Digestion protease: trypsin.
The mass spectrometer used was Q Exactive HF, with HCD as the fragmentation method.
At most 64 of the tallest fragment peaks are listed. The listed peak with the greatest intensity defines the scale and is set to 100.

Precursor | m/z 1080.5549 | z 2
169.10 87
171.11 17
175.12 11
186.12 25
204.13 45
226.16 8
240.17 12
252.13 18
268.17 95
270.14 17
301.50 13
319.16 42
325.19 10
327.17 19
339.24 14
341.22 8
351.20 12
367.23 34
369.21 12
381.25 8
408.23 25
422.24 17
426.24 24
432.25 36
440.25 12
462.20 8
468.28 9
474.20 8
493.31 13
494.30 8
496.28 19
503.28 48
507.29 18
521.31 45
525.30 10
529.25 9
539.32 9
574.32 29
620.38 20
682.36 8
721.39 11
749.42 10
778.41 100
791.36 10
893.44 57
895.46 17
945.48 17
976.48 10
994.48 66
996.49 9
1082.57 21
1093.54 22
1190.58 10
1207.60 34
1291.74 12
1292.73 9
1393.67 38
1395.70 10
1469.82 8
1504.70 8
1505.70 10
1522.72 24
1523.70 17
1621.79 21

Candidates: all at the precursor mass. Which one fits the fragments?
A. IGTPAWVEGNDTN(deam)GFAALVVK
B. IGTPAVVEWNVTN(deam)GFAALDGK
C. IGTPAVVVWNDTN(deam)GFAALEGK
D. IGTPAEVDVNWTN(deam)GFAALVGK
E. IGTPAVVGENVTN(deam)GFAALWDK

B, that is, IGTPAVVEWNVTN(deam)GFAALDGK. How many b and y ions does each candidate match? 3 for A, 18 for B, 7 for C, 5 for D and 6 for E.

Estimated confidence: 95%
Fragment ions: 204.13 [y2], 319.16 [y3], 432.25 [y4], 503.28 [y5], 574.32 [y6], 721.39 [y7], 778.41 [y8], 893.44 [y9], 994.48 [y10], 1093.54 [y11], 1207.60 [y12], 1393.67 [y13], 1522.72 [y14], 1621.79 [y15], 171.11 [b2], 369.21 [b4], 440.25 [b5], 539.32 [b6], 186.12 [y2-H2O], 976.48 [y10-H2O], 1190.58 [y12-NH3], 1504.70 [y14-H2O], 1505.70 [y14-NH3], 351.20 [b4-H2O], 422.24 [b5-H2O], 521.31 [b6-H2O], 620.38 [b7-H2O], 749.42 [b8-H2O], 341.22 [a4], 169.10 [internal PA], 252.13 [internal TPA-H2O], 268.17 [internal PAV], 270.14 [internal TPA], 327.17 [internal GTPA], 367.23 [internal PAVV], 496.28 [internal PAVVE], 682.36 [internal PAVVEW]